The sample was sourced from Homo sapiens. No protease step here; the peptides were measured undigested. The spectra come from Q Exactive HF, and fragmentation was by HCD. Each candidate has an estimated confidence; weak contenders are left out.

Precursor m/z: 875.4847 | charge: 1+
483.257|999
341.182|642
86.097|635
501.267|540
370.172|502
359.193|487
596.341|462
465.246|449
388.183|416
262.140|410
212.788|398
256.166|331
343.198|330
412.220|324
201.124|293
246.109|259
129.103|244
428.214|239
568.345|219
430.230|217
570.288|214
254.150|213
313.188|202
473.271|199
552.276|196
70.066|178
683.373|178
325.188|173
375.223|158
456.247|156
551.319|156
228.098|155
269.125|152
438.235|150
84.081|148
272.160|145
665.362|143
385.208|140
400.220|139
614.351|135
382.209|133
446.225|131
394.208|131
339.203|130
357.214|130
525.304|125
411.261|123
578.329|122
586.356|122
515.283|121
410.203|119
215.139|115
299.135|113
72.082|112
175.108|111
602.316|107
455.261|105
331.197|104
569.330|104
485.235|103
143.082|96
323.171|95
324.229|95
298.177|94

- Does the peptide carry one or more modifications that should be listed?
  No, none to report.

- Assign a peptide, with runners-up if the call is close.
  AALSGTLSGV (high)

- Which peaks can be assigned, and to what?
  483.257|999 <b6-H2O>
341.182|642 <none>
86.097|635 <L/I immonium>
501.267|540 <b6>
370.172|502 <none>
359.193|487 <internal LSGT>
596.341|462 <b7-H2O>
465.246|449 <none>
388.183|416 <none>
262.140|410 <y3>
212.788|398 <none>
256.166|331 <b3>
343.198|330 <b4>
412.220|324 <none>
201.124|293 <none>
246.109|259 <internal SGT>
129.103|244 <none>
428.214|239 <none>
568.345|219 <none>
430.230|217 <none>
570.288|214 <none>
254.150|213 <internal ALS-H2O>
313.188|202 <none>
473.271|199 <a6>
552.276|196 <none>
70.066|178 <none>
683.373|178 <b8-H2O>
325.188|173 <none>
375.223|158 <y4>
456.247|156 <none>
551.319|156 <none>
228.098|155 <internal SGT-H2O>
269.125|152 <none>
438.235|150 <none>
84.081|148 <none>
272.160|145 <internal ALS>
665.362|143 <none>
385.208|140 <none>
400.220|139 <b5>
614.351|135 <b7>
382.209|133 <b5-H2O>
446.225|131 <none>
394.208|131 <none>
339.203|130 <none>
357.214|130 <y4-H2O>
525.304|125 <none>
411.261|123 <none>
578.329|122 <none>
586.356|122 <a7>
515.283|121 <y6-H2O>
410.203|119 <none>
215.139|115 <none>
299.135|113 <none>
72.082|112 <V immonium>
175.108|111 <y2>
602.316|107 <y7-H2O>
455.261|105 <none>
331.197|104 <none>
569.330|104 <none>
485.235|103 <none>
143.082|96 <b2>
323.171|95 <none>
324.229|95 <none>
298.177|94 <none>

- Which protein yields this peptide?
  DNA replication licensing factor MCM5 (MCM5, P33992), residues 651 to 660.